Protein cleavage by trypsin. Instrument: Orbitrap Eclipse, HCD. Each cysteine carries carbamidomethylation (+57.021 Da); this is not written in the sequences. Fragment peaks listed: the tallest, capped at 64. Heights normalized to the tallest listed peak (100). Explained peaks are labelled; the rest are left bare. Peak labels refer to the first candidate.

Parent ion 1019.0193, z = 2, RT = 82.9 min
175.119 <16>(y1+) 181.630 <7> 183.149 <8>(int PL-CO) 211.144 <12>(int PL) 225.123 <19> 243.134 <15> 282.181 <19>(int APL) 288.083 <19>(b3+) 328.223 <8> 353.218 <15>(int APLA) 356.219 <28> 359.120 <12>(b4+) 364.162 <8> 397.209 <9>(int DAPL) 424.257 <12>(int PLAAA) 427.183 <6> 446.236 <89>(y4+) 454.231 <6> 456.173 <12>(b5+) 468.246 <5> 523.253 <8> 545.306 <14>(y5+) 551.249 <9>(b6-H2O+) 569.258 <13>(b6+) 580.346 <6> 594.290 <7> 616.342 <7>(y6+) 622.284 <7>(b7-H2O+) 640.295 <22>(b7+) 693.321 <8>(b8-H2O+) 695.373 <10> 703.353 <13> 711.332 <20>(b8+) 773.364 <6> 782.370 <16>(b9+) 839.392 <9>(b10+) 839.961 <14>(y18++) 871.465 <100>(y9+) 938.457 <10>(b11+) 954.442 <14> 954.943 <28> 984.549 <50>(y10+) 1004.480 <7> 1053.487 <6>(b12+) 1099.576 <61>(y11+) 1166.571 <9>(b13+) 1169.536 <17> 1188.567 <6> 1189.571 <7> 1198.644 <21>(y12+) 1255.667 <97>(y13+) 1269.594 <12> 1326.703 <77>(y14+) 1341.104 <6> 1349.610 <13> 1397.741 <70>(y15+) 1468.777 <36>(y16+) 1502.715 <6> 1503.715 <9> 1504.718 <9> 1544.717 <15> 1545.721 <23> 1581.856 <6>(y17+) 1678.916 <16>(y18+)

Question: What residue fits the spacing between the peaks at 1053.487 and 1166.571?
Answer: The spacing of 113.084 matches leucine or isoleucine (L/I), whose residue mass is 113.084.

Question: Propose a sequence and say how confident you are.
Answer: DGDAPLAAAGVDLPGTAVPSSR, 99%